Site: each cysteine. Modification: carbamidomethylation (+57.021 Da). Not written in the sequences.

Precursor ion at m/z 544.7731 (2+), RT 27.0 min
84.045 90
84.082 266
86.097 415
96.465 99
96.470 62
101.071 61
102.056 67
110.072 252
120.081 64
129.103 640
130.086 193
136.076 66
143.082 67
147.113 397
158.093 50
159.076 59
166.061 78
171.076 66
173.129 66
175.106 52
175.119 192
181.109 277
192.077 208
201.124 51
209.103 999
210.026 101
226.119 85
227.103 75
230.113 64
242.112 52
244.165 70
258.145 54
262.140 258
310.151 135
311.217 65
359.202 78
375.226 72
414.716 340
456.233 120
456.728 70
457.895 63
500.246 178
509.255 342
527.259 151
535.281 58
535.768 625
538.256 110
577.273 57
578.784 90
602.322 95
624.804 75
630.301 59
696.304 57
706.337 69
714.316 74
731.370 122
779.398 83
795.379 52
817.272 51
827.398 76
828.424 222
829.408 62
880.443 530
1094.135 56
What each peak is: 209.103 = b2, 129.103 = y1-18, 535.768 = precursor-18^2, 880.443 = y7, 86.097 = Imm-L/I, 147.113 = y1, 509.255 = y8^2, 181.109 = a2, 84.082 = Imm-K-17, 262.140 = y2, 110.072 = Imm-H, 130.086 = y1-17, 500.246 = y8-18^2, 310.151 = b3, 84.045 = Imm-E-18, 779.398 = y6, 827.398 = b7, 714.316 = b6, 375.226 = y3, 102.056 = Imm-E, 230.113 = TQ internal, 120.081 = Imm-F, 101.071 = Imm-Q, 696.304 = b6-18
Proposed sequence: AHTQEFIDK (0.99)
Modified residues: none
Monoisotopic mass: 1087.5298 Da
Explained intensity: 63%
Bonds covered: 6 of 8
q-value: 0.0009
Observed mass: 1087.532 Da

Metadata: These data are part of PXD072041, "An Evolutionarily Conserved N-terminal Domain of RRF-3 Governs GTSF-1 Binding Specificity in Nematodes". Organisms in this study: Caenorhabditis briggsae and Pristionchus pacificus. Proteins were subjected to digestion with trypsin. Measured on Q Exactive Plus (HCD).